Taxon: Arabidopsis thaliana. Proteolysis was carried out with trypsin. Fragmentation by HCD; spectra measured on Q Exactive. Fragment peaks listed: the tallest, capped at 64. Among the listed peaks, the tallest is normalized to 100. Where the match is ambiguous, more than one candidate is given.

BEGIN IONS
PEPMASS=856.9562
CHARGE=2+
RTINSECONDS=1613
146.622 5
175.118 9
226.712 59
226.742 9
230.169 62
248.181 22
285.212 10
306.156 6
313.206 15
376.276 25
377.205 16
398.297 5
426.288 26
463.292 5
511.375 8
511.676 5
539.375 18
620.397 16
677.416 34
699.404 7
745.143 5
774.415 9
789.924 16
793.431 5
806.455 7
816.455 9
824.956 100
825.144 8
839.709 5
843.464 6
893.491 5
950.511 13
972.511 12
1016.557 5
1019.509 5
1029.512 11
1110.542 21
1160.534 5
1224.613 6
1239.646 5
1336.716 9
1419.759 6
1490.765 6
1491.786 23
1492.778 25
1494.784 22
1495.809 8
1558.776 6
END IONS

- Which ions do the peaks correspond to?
  precursor-CH4SO++ 824.956, cleaved tag 230.169, y4 677.416, b2-CH4SO 426.288, y1 376.276, y8 1110.542, b3-CH4SO 539.375, b1 377.205, y3 620.397, y7 950.511, b7-CH4SO 972.511, b8-CH4SO 1029.512, y10 1336.716, b4-CH4SO 699.404, y5 806.455, b6-CH4SO 843.464, y6 893.491

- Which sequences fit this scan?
  [+229.1629]-M[+15.9949]LIC[+57.0215]GSEGPFK[+229.1629]
Probability correct: 0.99
Could also be: none close

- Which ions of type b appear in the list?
  b1.

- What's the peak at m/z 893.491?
  For m/z 893.491, the assignment is y6: the last 6 residues (SEGPFK), charge 1+.

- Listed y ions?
  y1, y3, y4, y5, y6, y7, y8 and y10.